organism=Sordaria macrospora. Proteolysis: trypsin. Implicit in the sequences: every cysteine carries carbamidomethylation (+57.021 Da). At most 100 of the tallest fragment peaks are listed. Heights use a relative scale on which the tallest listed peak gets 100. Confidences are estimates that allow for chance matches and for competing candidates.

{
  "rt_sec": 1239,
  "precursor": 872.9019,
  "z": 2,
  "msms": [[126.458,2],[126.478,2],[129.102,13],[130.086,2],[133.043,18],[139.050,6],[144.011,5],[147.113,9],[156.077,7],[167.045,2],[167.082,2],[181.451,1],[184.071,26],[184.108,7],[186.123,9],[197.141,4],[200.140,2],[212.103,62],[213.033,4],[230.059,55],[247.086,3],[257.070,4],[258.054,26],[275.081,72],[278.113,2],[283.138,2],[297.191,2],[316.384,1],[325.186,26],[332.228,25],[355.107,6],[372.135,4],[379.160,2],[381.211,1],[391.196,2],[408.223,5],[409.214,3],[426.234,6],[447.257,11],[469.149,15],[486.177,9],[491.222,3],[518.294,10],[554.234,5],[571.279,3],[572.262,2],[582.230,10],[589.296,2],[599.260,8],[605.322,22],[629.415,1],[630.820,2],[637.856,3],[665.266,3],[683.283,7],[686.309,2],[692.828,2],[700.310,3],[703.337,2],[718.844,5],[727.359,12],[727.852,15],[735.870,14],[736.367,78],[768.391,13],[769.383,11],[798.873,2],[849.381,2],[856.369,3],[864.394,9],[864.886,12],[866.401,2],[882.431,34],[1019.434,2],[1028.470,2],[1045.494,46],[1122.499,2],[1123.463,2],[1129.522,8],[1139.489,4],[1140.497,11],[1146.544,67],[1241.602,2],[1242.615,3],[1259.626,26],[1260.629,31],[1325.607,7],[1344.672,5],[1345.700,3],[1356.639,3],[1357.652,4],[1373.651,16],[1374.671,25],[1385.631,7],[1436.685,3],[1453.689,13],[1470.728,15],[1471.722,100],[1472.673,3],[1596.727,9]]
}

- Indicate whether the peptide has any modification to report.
  No modification to report.

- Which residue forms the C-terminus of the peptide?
  Lysine, i.e. K.

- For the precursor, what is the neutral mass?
  By the relation M = (m/z − 1.00728) × 2, M is 1743.789 Da.

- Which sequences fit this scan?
  1. CNPNLTYNYSADGKK (confidence 0.99)

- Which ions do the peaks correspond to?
  129.102 = y(1)-H2O, 130.086 = y(1)-NH3, 133.043 = a(1), 147.113 = y(1), 184.108 = int. NP-CO, 186.123 = int. GK, 212.103 = int. NP, 247.086 = a(2), 257.070 = b(2)-H2O, 258.054 = b(2)-NH3, 275.081 = b(2), 278.113 = int. YN, 325.186 = int. PNL, 332.228 = y(3), 355.107 = b(3)-NH3, 372.135 = b(3), 379.160 = int. TYN, 426.234 = int. PNLT, 447.257 = y(4), 469.149 = b(4)-NH3, 486.177 = b(4), 518.294 = y(5), 582.230 = b(5)-NH3, 589.296 = int. PNLTY, 599.260 = b(5), 605.322 = y(6), 683.283 = b(6)-NH3, 700.310 = b(6), 703.337 = int. PNLTYN, 727.359 = y(13)-NH3++, 735.870 = y(13)++, 768.391 = y(7), 864.394 = precursor-NH3++, 882.431 = y(8), 1028.470 = y(9)-NH3, 1045.494 = y(9), 1123.463 = b(9)-NH3, 1129.522 = y(10)-NH3, 1146.544 = y(10), 1241.602 = y(11)-H2O, 1242.615 = y(11)-NH3, 1259.626 = y(11), 1260.629 = y(11) isotope, 1356.639 = y(12)-NH3, 1357.652 = y(12)-NH3 isotope, 1453.689 = y(13)-NH3, 1470.728 = y(13)

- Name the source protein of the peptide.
  Extracellular serine-rich protein (SMACR_08770, A0A8S8ZLK9), residues 617 to 631.

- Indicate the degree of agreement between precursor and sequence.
  Computed m/z 872.9016, giving +0.4 ppm error.

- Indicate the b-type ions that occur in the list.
  b2, b3, b4, b5 and b6.